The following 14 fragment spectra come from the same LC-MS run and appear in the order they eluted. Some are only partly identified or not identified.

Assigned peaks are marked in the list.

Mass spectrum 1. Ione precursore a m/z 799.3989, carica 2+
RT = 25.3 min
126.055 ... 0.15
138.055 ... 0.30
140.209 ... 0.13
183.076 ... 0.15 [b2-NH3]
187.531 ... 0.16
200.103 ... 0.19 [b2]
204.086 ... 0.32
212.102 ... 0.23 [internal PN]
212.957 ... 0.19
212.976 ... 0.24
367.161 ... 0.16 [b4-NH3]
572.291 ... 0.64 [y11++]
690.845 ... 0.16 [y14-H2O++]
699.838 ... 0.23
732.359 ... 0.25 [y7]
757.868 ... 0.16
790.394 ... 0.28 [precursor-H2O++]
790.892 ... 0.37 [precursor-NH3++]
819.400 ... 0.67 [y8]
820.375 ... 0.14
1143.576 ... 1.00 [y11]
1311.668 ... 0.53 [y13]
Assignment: QASPAPNISSGSQTPR (high, 90%)
Calculated monoisotopic mass: 1596.7856 Da
Measured neutral mass: 1596.783 Da
Residues the ladder does not order: Q1-A2, P4-A5, P6-I8, S10-R16

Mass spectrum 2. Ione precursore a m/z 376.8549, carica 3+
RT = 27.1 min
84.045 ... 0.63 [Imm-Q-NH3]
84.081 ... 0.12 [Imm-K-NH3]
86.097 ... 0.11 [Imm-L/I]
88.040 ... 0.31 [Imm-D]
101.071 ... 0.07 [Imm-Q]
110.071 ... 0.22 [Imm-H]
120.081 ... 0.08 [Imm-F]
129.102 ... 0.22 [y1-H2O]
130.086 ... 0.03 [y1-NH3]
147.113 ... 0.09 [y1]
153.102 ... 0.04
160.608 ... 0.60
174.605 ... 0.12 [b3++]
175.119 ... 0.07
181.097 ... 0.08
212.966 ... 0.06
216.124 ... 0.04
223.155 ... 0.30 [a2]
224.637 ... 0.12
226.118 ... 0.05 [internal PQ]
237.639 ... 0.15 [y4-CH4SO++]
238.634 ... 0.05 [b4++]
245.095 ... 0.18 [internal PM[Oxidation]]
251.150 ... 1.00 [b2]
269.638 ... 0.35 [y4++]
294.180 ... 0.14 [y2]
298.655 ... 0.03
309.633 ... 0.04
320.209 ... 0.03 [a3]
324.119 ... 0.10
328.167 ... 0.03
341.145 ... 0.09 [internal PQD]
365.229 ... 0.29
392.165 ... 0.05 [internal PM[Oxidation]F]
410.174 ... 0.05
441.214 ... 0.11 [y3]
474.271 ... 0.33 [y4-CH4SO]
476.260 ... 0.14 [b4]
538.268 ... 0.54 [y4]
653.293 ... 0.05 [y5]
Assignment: HLPQDPM[Oxidation]FK (very high, 99%)
Calculated monoisotopic mass: 1127.5434 Da
Measured neutral mass: 1127.543 Da
Residues the ladder does not order: H1-L2

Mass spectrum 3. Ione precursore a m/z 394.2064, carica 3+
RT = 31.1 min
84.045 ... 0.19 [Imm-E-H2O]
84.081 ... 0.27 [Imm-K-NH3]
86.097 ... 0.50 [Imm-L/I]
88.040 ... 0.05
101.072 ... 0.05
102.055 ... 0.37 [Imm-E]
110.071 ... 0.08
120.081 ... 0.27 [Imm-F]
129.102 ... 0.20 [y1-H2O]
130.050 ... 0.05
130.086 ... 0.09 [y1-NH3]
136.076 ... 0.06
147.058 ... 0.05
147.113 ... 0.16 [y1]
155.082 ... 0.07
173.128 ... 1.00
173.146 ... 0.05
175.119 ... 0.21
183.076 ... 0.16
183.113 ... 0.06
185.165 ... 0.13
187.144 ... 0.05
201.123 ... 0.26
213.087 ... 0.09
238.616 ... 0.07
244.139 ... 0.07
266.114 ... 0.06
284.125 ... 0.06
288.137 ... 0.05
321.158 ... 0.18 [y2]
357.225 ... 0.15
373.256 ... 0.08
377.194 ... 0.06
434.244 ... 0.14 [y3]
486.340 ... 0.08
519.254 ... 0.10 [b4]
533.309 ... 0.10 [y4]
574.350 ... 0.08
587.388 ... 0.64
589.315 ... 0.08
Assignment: KENFEVLC[Propionamide]K (very high, 99%)
Calculated monoisotopic mass: 1179.5958 Da
Measured neutral mass: 1179.597 Da
Residues the ladder does not order: K1-F4

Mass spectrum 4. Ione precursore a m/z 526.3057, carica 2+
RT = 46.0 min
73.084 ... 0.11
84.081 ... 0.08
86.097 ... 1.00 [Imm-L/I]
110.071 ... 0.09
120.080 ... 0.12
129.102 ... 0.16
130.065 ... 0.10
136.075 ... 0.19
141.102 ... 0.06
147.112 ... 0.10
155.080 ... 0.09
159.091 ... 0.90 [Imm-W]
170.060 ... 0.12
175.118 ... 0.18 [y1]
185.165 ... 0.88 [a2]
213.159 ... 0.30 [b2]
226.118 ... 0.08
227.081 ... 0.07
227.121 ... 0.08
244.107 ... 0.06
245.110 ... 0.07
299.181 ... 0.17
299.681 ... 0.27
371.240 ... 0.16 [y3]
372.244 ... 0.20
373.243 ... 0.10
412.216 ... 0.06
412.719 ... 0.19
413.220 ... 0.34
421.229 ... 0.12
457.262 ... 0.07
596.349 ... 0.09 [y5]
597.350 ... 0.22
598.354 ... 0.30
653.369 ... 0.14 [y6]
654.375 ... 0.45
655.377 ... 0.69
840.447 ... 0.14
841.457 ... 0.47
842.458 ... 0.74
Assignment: VLWGPQPVR (very high, 99%)
Calculated monoisotopic mass: 1050.5974 Da
Measured neutral mass: 1050.597 Da
Residues the ladder does not order: V1-L2, P5-Q6, P7-V8

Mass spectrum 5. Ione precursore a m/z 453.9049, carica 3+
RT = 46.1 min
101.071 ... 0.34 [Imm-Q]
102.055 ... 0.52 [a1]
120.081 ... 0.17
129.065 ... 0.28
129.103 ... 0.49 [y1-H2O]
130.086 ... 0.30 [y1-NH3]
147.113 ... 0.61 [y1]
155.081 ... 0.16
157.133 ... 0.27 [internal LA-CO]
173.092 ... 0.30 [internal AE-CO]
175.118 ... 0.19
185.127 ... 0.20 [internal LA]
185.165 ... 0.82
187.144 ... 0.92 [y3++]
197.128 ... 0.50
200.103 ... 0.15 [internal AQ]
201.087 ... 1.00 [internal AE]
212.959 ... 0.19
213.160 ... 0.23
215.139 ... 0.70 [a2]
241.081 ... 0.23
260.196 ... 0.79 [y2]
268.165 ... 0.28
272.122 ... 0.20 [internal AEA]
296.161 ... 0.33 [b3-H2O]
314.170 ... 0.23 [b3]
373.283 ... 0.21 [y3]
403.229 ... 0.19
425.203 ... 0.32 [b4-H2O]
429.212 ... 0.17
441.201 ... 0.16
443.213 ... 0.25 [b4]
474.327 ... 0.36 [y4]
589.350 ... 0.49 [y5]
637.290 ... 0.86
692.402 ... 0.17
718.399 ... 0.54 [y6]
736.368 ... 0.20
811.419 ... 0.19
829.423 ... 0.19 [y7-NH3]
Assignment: ELAEAQEDTILK (very high, 99%)
Calculated monoisotopic mass: 1358.6929 Da
Measured neutral mass: 1358.693 Da
Residues the ladder does not order: E1-A3, A5-Q6

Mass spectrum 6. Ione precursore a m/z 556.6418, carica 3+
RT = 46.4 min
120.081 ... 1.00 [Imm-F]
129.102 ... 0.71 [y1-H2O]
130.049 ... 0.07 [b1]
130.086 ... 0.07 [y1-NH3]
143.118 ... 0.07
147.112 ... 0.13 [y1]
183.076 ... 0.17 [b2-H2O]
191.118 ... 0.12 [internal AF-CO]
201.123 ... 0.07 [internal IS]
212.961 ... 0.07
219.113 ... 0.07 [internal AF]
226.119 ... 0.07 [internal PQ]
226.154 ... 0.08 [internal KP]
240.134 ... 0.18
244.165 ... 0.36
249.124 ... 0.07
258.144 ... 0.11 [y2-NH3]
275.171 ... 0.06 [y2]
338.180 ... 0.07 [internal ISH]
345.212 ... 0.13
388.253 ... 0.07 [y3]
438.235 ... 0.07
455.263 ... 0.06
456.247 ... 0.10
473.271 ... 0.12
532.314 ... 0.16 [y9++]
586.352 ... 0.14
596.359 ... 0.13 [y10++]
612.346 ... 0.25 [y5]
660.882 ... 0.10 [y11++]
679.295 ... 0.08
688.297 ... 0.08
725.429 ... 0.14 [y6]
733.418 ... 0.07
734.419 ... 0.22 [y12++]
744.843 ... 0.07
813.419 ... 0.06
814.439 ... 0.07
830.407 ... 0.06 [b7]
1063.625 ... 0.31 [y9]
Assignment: [Acetyl]-SAFEKPQIISHIQK (very high, 99%)
Calculated monoisotopic mass: 1666.9043 Da
Measured neutral mass: 1666.904 Da
Residues the ladder does not order: P6-Q7, S10-H11

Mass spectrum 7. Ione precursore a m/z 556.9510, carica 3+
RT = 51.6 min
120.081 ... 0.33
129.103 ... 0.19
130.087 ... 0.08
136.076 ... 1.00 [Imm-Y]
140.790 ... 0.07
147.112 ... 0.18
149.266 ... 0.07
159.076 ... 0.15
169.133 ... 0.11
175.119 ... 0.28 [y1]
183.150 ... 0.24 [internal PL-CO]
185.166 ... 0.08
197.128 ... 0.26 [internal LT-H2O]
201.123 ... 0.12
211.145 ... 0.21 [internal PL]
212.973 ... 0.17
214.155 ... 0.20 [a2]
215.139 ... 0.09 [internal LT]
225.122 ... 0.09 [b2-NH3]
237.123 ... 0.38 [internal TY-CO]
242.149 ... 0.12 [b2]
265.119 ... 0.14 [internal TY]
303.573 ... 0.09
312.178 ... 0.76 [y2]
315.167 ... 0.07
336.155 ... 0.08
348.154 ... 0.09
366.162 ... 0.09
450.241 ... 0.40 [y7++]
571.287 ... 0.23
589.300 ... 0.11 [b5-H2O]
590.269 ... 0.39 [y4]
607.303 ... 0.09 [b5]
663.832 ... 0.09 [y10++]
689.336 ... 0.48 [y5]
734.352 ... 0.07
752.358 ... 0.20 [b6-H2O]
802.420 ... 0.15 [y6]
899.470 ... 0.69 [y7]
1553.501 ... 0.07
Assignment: QLTYTYPLVYDHR (very high, 99%)
Calculated monoisotopic mass: 1667.8308 Da
Measured neutral mass: 1667.831 Da
Residues the ladder does not order: Q1-L2, Y4-T5, Y10-D11

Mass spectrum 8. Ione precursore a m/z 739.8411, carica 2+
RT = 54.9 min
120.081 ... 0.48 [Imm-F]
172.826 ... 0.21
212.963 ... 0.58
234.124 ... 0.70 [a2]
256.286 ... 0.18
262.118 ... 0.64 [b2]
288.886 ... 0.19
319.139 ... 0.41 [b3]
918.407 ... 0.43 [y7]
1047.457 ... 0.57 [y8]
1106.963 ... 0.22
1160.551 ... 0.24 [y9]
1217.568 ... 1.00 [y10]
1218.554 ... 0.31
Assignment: NFGLELEENEER (high, 90%)
Calculated monoisotopic mass: 1477.6685 Da
Measured neutral mass: 1477.668 Da
Residues the ladder does not order: N1-F2, L6-R12

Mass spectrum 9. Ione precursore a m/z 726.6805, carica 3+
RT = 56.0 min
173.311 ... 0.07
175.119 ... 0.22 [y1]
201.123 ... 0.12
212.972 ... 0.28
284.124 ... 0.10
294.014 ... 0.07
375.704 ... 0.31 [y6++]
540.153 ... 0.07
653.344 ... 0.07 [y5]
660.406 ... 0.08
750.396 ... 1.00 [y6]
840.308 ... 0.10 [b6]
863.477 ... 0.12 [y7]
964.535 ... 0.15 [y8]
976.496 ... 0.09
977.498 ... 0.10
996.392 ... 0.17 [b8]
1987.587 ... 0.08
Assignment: [Acetyl]-M[Oxidation]DDKEYVGFATLPNQVHR (high, 90%)
Calculated monoisotopic mass: 2177.0212 Da
Measured neutral mass: 2177.020 Da
Residues the ladder does not order: M1-Y6, V7-G8, F9-A10, N14-H17

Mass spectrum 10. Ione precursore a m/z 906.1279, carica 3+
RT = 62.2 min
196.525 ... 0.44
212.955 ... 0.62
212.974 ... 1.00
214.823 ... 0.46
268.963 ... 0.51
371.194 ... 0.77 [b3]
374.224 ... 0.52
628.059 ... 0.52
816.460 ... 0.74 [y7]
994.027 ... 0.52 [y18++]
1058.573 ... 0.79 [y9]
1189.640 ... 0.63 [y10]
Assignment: LEQEETPGSDKVTIMELQTQLAQK (low, 60%)
Measured neutral mass: 2715.362 Da

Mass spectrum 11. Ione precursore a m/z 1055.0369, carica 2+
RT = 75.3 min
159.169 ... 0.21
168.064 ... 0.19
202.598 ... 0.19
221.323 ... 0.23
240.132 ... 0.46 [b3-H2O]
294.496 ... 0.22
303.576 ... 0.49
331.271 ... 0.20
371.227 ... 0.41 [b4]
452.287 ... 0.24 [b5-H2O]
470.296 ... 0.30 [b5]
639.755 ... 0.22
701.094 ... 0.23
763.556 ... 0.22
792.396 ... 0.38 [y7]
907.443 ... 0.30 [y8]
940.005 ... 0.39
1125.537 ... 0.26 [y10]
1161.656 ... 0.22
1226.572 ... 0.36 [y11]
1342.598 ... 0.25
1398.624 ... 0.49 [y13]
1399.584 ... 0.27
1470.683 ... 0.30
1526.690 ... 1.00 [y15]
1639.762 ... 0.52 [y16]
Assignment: GTVIVLGAGDTAFDC[Propionamide]ATSALR (high, 90%)
Calculated monoisotopic mass: 2108.0572 Da
Measured neutral mass: 2108.059 Da
Residues the ladder does not order: G1-I4, G7-A8, G9-D10, A12-F13, C15-R21

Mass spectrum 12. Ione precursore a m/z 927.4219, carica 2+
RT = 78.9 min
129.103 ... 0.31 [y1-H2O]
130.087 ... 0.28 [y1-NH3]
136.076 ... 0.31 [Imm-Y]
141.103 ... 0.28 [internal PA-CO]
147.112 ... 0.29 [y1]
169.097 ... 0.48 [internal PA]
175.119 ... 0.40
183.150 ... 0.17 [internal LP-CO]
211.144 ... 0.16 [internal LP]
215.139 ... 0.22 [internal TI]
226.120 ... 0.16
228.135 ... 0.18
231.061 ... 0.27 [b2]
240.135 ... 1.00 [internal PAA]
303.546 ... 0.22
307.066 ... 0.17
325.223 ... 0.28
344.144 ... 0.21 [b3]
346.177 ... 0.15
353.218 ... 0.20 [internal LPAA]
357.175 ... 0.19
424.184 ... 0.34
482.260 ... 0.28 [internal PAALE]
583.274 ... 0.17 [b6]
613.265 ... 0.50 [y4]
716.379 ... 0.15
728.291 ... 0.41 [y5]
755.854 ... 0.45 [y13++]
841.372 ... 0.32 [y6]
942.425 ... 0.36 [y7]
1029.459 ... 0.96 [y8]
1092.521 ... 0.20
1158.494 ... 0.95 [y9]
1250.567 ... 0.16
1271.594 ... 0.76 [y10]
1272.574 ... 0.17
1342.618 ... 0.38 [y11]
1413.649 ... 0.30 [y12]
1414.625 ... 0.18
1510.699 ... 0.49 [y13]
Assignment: DDLPAALESTIDC[Propionamide]YEK (high, 90%)
Calculated monoisotopic mass: 1852.8401 Da
Measured neutral mass: 1852.829 Da
Residues the ladder does not order: C13-E15

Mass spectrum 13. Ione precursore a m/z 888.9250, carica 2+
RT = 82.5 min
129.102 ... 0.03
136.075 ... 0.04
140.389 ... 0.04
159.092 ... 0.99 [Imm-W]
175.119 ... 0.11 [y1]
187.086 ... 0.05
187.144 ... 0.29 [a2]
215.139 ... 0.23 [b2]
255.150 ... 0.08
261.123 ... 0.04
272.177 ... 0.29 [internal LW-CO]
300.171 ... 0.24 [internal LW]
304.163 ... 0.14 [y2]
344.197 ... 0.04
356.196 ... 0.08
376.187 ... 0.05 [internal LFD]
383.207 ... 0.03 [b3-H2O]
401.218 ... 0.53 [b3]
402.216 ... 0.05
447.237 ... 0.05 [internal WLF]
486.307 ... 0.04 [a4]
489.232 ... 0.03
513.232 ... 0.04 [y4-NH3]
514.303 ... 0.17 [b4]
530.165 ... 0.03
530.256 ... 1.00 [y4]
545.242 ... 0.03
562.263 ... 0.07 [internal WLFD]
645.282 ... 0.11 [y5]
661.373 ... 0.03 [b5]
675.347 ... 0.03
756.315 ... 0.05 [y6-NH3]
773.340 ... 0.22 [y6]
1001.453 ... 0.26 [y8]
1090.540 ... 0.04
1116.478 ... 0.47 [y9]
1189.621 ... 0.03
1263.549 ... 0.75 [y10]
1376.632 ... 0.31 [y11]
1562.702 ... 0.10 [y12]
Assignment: TLWLFDIDQDPEER (very high, 99%)
Calculated monoisotopic mass: 1775.8366 Da
Measured neutral mass: 1775.835 Da
Residues the ladder does not order: T1-L2, I7-D8, P11-E12

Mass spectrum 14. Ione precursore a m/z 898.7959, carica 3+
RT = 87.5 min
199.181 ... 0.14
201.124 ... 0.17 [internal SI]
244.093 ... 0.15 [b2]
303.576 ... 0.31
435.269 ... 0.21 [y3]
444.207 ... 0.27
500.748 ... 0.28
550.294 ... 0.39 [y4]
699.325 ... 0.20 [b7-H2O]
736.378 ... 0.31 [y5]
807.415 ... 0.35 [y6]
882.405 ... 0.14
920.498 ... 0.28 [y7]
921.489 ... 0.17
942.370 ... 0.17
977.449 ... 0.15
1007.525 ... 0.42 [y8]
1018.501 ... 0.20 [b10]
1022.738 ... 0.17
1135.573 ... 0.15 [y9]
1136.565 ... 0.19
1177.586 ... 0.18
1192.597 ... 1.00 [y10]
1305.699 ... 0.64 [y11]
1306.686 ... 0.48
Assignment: QDATSTITSIASNVIGQSLAWDFIR (high, 90%)
Calculated monoisotopic mass: 2693.3661 Da
Measured neutral mass: 2693.366 Da
Residues the ladder does not order: Q1-D2, A3-I10, A11-V14, F23-R25

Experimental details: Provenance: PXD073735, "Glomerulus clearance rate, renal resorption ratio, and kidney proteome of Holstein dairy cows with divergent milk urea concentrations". Taxon: Bos taurus. Sample details: strain: German Holstein; material: kidney cortex and medulla; medium: total mixed ration, 15% crude protein. The sample was digested using trypsin. Instrument | Q Exactive HF.